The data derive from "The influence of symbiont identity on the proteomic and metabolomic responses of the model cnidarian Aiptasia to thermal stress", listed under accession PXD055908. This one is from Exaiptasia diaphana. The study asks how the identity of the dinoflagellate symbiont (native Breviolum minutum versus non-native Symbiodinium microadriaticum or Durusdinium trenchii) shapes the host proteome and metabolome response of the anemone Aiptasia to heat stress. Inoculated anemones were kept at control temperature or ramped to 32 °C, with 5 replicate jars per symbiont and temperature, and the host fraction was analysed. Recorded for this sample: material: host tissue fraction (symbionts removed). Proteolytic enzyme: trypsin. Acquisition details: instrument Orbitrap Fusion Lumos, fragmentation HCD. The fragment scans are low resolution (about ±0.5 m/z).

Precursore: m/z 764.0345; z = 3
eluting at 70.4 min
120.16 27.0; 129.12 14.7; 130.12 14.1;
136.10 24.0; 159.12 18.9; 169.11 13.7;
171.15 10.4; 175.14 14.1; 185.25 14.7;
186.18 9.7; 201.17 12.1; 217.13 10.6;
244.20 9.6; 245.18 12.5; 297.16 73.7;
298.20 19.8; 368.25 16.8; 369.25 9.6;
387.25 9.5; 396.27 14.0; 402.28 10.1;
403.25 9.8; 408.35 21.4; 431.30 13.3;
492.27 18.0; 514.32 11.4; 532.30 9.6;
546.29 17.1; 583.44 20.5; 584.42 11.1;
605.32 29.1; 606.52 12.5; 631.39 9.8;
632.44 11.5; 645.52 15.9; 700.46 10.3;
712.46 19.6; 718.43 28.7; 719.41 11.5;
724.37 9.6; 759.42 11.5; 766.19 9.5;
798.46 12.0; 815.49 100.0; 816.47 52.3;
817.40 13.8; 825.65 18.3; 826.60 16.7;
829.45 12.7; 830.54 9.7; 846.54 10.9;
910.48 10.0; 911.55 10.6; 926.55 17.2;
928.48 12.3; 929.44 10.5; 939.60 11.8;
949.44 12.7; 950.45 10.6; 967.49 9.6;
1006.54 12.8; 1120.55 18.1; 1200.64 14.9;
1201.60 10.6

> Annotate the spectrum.
175.14 = y(1) +R | 402.28 = y(3) +QV | 631.39 = y(5) +ND | 718.43 = y(6) +S | 815.49 = y(7) +P | 408.35 = y(7)^2 | 928.48 = y(8) +I | 1200.64 = y(12) | 169.11 = b(2) +[Gln->pyro-Glu]-QG | 297.16 = b(3) +Q | 396.27 = b(4) +V | 911.55 = y(8)-NH3 | 368.25 = a(4) | 798.46 = y(7)-NH3 or a(7) | 910.48 = b(8)-NH3 or y(8)-H2O | 120.16 = imm(F) | 136.10 = imm(Y) | 159.12 = imm(W) | 719.41 = y(6) 13C | 816.47 = y(7) 13C | 1201.60 = y(12) 13C

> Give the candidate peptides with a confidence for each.
1. [Gln->pyro-Glu]-QGQVPFWTYGGSAIPSNDQVR [0.99]

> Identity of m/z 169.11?
m/z 169.11 corresponds to b(2), i.e. the first 2 residues (QG), charge 1+.

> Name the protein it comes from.
L-type lectin-like domain-containing protein (A0A913WY33), residues 46 to 66.

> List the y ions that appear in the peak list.
y1, y3, y5, y6, y7, y8 and y12.

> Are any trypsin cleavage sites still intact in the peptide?
There are none.